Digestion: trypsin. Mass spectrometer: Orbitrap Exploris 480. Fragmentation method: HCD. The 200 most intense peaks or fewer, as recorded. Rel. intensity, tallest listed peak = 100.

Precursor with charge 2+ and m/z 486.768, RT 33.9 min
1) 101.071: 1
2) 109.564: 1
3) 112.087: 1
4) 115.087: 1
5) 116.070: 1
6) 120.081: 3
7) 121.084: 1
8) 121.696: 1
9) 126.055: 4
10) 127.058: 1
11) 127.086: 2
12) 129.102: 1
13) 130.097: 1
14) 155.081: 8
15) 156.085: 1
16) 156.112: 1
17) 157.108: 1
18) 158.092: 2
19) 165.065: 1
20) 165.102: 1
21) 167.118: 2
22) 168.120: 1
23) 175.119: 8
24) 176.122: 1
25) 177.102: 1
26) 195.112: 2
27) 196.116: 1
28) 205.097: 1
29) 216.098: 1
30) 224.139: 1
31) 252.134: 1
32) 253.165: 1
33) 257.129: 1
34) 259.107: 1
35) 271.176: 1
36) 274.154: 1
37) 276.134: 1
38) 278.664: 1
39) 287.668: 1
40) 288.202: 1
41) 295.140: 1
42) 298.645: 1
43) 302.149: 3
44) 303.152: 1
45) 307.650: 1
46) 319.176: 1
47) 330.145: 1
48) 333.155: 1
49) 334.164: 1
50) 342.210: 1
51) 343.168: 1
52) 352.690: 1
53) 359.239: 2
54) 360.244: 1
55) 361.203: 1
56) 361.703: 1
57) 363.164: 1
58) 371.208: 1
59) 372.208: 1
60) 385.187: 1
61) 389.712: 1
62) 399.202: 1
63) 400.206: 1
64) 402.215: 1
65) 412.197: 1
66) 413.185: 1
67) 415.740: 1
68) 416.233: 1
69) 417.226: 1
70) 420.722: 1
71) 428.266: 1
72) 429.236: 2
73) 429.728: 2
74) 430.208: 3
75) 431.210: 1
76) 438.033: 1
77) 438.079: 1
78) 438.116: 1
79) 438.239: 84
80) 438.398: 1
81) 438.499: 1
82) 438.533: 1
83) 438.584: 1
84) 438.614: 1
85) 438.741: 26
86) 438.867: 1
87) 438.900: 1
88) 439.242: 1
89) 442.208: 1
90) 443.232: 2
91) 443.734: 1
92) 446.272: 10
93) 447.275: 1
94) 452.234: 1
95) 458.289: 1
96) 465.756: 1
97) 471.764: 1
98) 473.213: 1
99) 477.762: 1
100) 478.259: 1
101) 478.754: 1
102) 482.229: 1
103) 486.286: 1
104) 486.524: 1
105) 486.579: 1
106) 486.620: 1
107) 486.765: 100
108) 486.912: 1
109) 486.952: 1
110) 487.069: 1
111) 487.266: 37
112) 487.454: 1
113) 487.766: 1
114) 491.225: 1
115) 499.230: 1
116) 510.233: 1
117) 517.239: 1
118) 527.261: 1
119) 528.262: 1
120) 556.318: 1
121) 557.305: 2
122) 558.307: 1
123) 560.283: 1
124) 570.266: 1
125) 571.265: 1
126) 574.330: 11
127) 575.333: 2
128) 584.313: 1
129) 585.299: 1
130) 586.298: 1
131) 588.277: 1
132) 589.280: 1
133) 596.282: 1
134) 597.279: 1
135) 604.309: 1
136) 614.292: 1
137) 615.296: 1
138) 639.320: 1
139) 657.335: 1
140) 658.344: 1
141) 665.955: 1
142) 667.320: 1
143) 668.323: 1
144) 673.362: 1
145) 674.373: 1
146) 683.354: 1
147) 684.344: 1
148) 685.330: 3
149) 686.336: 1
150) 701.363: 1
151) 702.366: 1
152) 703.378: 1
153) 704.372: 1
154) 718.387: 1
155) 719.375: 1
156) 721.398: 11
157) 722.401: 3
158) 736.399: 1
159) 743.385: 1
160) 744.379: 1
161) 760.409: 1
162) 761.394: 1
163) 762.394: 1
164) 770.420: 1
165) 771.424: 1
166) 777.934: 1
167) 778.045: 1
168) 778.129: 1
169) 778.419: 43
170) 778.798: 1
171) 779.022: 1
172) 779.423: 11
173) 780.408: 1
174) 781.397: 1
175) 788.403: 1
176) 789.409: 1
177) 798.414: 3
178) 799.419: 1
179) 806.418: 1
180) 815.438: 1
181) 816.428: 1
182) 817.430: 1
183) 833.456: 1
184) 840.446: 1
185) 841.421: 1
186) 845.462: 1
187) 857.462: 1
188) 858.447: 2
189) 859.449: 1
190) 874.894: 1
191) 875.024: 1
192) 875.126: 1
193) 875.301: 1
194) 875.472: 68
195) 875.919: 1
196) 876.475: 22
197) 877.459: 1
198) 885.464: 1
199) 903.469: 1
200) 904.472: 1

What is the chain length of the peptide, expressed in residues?
Number of residues: 9.

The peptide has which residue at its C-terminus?
Arginine (R).

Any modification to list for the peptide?
None to report.

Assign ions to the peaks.
175.119 y1 +R | 288.202 y2 +L | 359.239 y3 +A | 446.272 y4 +S | 574.330 y5 +Q | 287.668 y5 2+ | 721.398 y6 +F | 361.203 y6 2+ | 778.419 y7 +G | 389.712 y7 2+ | 875.472 y8 +P | 438.239 y8 2+ | 195.112 b2 +PP | 252.134 b3 +G | 399.202 b4 +F | 527.261 b5 +Q | 614.292 b6 +S | 685.330 b7 +A | 798.414 b8 +L | 157.108 y1-H2O | 158.092 y1-NH3 | 271.176 y2-NH3 | 342.210 y3-NH3 | 428.266 y4-H2O | 556.318 y5-H2O | 557.305 y5-NH3 | 278.664 y5-H2O 2+ | 704.372 y6-NH3 | 352.690 y6-NH3 2+ | 760.409 y7-H2O | 761.394 y7-NH3 | 857.462 y8-H2O | 858.447 y8-NH3 | 429.236 y8-H2O 2+ | 429.728 y8-NH3 2+ | 177.102 b2-H2O | 510.233 b5-NH3 | 596.282 b6-H2O | 667.320 b7-H2O | 780.408 b8-H2O | 167.118 a2 | 224.139 a3 | 371.208 a4 | 586.298 a6 | 657.335 a7 | 770.420 a8 | 477.762 prec-H2O 2+ | 486.765 prec 2+ | 127.086 PG-CO internal | 155.081 PG internal | 205.097 GF internal | 216.098 QS internal | 276.134 FQ internal | 302.149 PGF internal | 333.155 GFQ internal | 363.164 FQS internal | 430.208 PGFQ internal | 517.239 PGFQS internal | 588.277 PGFQSA internal | 101.071 immonium Q | 112.087 immonium R-NH3 | 120.081 immonium F | 121.084 immonium F isotope | 156.085 PG internal isotope | 168.120 a2 isotope | 176.122 y1 isotope | 196.116 b2 isotope | 303.152 PGF internal isotope | 360.244 y3 isotope | 361.703 y6 2+ isotope | 372.208 a4 isotope | 400.206 b4 isotope | 431.210 PGFQ internal isotope | 447.275 y4 isotope | 528.262 b5 isotope | 558.307 y5-NH3 isotope | 575.333 y5 isotope | 589.280 PGFQSA internal isotope | 615.296 b6 isotope | 658.344 a7 isotope | 668.323 b7-H2O isotope | 686.336 b7 isotope | 722.401 y6 isotope | 762.394 y7-NH3 isotope | 771.424 a8 isotope | 779.423 y7 isotope | 799.419 b8 isotope | 859.449 y8-NH3 isotope | 876.475 y8 isotope

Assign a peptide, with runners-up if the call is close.
1. PPGFQSALR - 99%

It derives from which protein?
Type II and III secretion system protein (Amuc_1098, B2UR39), residues 429 to 437.

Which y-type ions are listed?
y1, y2, y3, y4, y5, y6, y7 and y8.